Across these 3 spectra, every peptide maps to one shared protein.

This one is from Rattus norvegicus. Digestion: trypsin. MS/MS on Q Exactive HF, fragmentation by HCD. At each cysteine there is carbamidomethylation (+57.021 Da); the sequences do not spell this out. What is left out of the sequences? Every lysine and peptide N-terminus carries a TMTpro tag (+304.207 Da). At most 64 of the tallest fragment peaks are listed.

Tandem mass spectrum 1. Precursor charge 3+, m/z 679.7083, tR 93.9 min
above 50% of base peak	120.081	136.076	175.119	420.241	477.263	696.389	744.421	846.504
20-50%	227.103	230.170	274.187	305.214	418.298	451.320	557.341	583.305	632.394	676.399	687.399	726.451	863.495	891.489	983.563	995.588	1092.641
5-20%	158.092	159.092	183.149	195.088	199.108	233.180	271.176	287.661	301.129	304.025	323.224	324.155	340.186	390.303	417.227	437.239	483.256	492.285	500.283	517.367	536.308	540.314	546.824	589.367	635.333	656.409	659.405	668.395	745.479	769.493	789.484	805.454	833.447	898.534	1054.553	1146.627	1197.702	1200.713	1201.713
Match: DGPLGFYHGLSSTLLR
ID confidence: confident
Explained peaks:
  175.119 y1
  589.367 y5
  676.399 y6
  789.484 y7
  846.504 y8
  983.563 y9
  492.285 y9^2+
  1146.627 y10
  420.241 b1
  477.263 b2
  687.399 b4
  744.421 b5
  891.489 b6
  1054.553 b7
  158.092 y1-NH3
  271.176 y2-NH3
  659.405 a4
  863.495 a6
  195.088 internal-HG
  301.129 internal-YH
  120.081 imm. F
  136.076 imm. Y
  305.214 tag ion
Probably mixed in: DYLHLPPEIVPATLR (3+, m/z 680.06): y5 557.341, b2 583.305, y6 656.409, b3 696.389, y7 769.493, b4 833.447, y8 898.534, y9 995.588, y10 1092.641

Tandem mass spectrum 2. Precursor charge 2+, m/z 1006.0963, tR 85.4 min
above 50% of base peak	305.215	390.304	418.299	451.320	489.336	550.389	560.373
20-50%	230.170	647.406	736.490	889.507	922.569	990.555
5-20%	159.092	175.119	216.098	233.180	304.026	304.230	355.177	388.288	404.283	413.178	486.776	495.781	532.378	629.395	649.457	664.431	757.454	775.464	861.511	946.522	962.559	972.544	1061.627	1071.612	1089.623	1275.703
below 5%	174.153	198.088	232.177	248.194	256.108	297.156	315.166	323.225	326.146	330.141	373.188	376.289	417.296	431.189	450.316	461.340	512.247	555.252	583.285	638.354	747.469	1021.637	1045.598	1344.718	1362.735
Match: IAASQNTVWSVVK
ID confidence: confident
Explained peaks:
  451.320 y1
  550.389 y2
  649.457 y3
  736.490 y4
  922.569 y5
  1021.637 y6
  418.299 b1
  489.336 b2
  560.373 b3
  647.406 b4
  775.464 b5
  889.507 b6
  990.555 b7
  1089.623 b8
  1275.703 b9
  1362.735 b10
  629.395 b4-H2O
  757.454 b5-H2O
  972.544 b7-H2O
  1071.612 b8-H2O
  1344.718 b10-H2O
  390.304 a1
  461.340 a2
  532.378 a3
  747.469 a5
  861.511 a6
  962.559 a7
  1061.627 a8
  198.088 internal-SQ-H2O
  216.098 internal-SQ
  297.156 internal-NTV-H2O
  315.166 internal-NTV
  330.141 internal-SQN
  355.177 internal-VWS-H2O
  373.188 internal-VWS
  431.189 internal-SQNT
  159.092 imm. W
  305.215 tag ion

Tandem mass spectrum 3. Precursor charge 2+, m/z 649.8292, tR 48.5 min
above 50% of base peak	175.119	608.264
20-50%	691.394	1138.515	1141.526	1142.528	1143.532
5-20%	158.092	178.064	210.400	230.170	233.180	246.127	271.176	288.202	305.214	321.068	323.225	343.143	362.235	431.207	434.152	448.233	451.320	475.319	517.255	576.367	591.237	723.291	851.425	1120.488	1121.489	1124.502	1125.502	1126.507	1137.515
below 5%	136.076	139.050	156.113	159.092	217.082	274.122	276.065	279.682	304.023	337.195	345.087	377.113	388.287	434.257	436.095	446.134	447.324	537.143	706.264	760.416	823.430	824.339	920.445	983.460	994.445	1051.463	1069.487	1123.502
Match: GLTDCCLR
ID confidence: confident
Explained peaks:
  175.119 y1
  288.202 y2
  448.233 y3
  608.264 y4
  723.291 y5
  824.339 y6
  362.235 b1
  475.319 b2
  576.367 b3
  691.394 b4
  851.425 b5
  158.092 y1-NH3
  271.176 y2-NH3
  431.207 y3-NH3
  591.237 y4-NH3
  706.264 y5-NH3
  447.324 a2
  823.430 a5
  217.082 internal-TD
  246.127 internal-CL-CO
  274.122 internal-CL
  276.065 internal-DC
  321.068 internal-CC
  377.113 internal-TDC
  434.152 internal-CCL
  436.095 internal-DCC
  537.143 internal-TDCC
  305.214 tag ion

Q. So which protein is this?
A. Mitochondrial ornithine transporter 1 (Slc25a15, A0A0G2K309).

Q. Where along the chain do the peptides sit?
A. GLTDCCLR (46-53), IAASQNTVWSVVK (146-158), DGPLGFYHGLSSTLLR (164-179).

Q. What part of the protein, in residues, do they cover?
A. 12%, that is 37 of 301 residues.